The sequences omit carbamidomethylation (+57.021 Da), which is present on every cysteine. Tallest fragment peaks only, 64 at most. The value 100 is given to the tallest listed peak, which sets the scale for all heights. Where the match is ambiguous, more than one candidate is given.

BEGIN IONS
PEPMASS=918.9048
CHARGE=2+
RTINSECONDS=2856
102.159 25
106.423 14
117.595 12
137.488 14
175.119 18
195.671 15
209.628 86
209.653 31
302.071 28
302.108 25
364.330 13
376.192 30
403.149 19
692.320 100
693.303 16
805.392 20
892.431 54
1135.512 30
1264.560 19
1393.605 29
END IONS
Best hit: GISGEEEDQSLGCVNSR
Chance of being right: 99%
Could also be: none close
Modified residues: only the fixed ones
Chemical formula: C71H117N23O32S
Calculated mass: 1835.7956 Da
Mass error: -0.3 ppm
Explained intensity: 53%
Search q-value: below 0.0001
Order not shown by the fragments: G1-E5, D8-Q9, G12-V14, N15-S16
Peak identities: y1 +R = 175.119, y3 +NS = 376.192, y6 +GCV = 692.320, y7 +L = 805.392, y8 +S = 892.431, y10 +DQ = 1135.512, y11 +E = 1264.560, y12 +E = 1393.605, SGEE internal = 403.149

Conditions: The origin of the sample is Arabidopsis thaliana. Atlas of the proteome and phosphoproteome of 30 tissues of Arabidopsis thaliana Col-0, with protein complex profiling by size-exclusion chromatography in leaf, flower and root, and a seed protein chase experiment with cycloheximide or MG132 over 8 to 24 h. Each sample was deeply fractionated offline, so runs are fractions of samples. Enzymatic digestion was performed using trypsin. Setup: Q Exactive HF, HCD.